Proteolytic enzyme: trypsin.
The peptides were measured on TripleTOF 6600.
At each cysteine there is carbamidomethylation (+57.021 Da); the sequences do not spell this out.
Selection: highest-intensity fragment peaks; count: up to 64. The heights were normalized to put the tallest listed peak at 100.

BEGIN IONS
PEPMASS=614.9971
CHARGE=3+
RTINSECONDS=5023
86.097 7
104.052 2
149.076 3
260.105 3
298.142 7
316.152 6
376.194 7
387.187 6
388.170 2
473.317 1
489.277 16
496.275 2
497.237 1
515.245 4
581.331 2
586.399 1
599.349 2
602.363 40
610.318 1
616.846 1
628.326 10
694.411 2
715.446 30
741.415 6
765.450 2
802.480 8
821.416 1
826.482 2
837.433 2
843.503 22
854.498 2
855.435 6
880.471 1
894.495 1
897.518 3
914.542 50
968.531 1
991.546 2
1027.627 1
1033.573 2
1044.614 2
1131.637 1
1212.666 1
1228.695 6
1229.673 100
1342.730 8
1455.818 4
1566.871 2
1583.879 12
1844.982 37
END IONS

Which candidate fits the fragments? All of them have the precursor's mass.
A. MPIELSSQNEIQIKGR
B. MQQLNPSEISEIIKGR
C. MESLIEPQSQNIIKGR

The answer is B.

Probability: 99%
Annotation:
86.10,imm(L/I)
104.05,imm(M)
260.11,b2
388.17,b3
473.32,y4
586.40,y5
715.45,y6
802.48,y7
1044.61,y9
1131.64,y10
1228.70,y11
1342.73,y12
1455.82,y13
1566.87,y14-NH3
1583.88,y14
Probably co-isolated: DSIAQILINSR (2+), giving b3 316.15, y3 376.19, b4 387.19, y4 489.28, b5 515.25, y5 602.36, b6 628.33, b7 741.42, y7 843.50, b8 854.50, y8 914.54, y9 1027.63